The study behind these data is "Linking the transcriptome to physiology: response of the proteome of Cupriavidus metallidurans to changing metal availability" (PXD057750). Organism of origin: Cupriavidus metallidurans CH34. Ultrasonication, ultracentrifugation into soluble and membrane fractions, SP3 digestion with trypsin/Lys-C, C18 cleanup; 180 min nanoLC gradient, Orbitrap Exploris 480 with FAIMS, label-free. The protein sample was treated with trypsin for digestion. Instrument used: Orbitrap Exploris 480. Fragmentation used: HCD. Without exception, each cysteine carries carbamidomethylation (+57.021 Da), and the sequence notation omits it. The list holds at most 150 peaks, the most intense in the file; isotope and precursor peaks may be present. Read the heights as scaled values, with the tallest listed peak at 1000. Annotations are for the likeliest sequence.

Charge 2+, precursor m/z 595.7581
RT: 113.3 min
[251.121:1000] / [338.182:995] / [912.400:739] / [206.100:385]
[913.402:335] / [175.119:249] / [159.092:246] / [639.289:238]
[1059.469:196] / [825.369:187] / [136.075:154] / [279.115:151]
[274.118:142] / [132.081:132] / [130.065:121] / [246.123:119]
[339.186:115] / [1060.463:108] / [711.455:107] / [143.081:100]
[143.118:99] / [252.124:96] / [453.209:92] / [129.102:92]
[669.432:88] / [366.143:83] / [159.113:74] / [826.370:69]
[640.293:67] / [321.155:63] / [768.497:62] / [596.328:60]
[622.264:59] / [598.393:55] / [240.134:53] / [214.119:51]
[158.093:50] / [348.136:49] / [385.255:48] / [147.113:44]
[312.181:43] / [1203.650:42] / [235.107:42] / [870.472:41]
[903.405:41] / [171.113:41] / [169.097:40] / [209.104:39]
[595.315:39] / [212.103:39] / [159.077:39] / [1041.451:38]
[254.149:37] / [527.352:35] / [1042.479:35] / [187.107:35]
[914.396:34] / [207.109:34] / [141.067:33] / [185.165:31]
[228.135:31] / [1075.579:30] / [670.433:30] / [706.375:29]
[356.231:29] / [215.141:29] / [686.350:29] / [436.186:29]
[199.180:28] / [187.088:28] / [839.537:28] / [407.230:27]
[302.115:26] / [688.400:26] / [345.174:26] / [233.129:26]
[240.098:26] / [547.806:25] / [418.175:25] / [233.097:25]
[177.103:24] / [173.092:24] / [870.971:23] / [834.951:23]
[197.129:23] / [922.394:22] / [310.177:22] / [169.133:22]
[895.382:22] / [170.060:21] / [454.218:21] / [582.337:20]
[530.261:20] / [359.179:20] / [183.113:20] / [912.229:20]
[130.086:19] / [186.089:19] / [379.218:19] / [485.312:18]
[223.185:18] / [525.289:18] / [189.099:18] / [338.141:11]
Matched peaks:
  251.121 a2
  338.182 y2
  912.400 y6
  913.402 y6 13C
  175.119 y1
  159.092 immonium W
  639.289 y4
  1059.469 y7
  825.369 y5
  136.075 immonium Y
  279.115 b2
  274.118 SW internal
  246.123 SW-CO internal
  339.186 y2 13C
  252.124 a2 13C
  453.209 y3
  826.370 y5 13C
  640.293 y4 13C
  321.155 y2-NH3
  622.264 y4-NH3
  158.093 y1-NH3
  348.136 b3-H2O
  235.107 FS internal
  1041.451 y7-H2O
  436.186 y3-NH3
  302.115 WD internal
Match: MFSWWDYR [secure, 99%]
Chemical formula: C58H71N13O13S
Calculated mass: 1189.5015 Da
Intensity explained: 62%
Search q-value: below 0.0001
From protein: Exodeoxyribonuclease III (Xth) (xthA2, Q1LP51)
Location: 205-212
Protein's organism: Cupriavidus metallidurans
Observed mass: 1189.502 Da
Order not fixed by the main ion series: none
Looks chimeric with: KTALIAAVAAAASVASVAHAQSNYPTKPIR/5 at m/z 596.34, with y3 385.255, b5 527.352, b6 598.393, b7 669.432, y6 711.455, b8 768.497, b9 839.537, y10 1203.650